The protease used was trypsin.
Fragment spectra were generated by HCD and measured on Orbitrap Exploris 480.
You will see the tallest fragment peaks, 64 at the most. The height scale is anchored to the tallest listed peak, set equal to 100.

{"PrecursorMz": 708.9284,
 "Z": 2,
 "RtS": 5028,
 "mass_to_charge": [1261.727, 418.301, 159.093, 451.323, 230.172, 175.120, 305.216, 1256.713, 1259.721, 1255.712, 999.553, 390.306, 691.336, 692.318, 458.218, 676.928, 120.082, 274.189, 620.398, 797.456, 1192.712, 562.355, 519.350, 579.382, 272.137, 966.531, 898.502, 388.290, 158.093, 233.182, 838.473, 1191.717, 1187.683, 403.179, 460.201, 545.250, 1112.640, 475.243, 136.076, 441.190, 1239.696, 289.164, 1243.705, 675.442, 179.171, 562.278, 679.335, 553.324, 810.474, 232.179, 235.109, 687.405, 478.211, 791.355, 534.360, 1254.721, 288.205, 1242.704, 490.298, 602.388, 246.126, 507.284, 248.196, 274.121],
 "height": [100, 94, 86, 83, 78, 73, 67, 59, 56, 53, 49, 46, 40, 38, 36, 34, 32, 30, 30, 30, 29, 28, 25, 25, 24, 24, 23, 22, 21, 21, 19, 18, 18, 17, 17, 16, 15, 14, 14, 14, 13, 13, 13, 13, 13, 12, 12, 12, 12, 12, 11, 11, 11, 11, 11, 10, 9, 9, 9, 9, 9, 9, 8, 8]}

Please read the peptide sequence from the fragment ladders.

In neutral form, the 2+ precursor at m/z 708.9284 has a mass of 1415.842 Da.

y series from the C-terminal end, starting value H2O + H+ (19.018):
y1 451.323: +432.305 = K(+304.21)
y2 579.382: +128.059 = Q
y4 797.456: +218.074 = tentatively A + M(+15.99), or M + S, order unknown
y5 898.502: +101.046 = T
y6 999.553: +101.051 = T
What remains between the final y ion and the whole peptide (MH+)? 417.30 = L/I with the terminal +304.21

Reading from the N-terminal end, the b series starts at a proton (1.007):
b1 418.301: +417.294 = L/I with the terminal +304.21
b2 519.350: +101.049 = T
b3 620.398: +101.048 = T
b5 838.473: +218.075 = tentatively A + M(+15.99), or M + S, order unknown
b6 966.531: +128.058 = Q
MH+ less water exceeds the last b ion by 432.31, corresponding to K(+304.21)

The steps fix [+304.2071]-LTT[218.075]QK[+304.2071], where a mass stands for residues that they leave open. L = Leu or Ile.

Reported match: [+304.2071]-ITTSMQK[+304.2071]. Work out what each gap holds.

The gap of 218.075 is SM, calculated 218.073.
Its calculated mass is 1415.830 Da, and the precursor gives 1415.842.

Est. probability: 90%
Ions assigned: 451.323 (y1) | 579.382 (y2) | 797.456 (y4) | 898.502 (y5) | 999.553 (y6) | 418.301 (b1) | 519.350 (b2) | 620.398 (b3) | 838.473 (b5) | 966.531 (b6) | 562.355 (y2-NH3) | 602.388 (b3-H2O) | 390.306 (a1) | 810.474 (a5) | 305.216 (intact tag)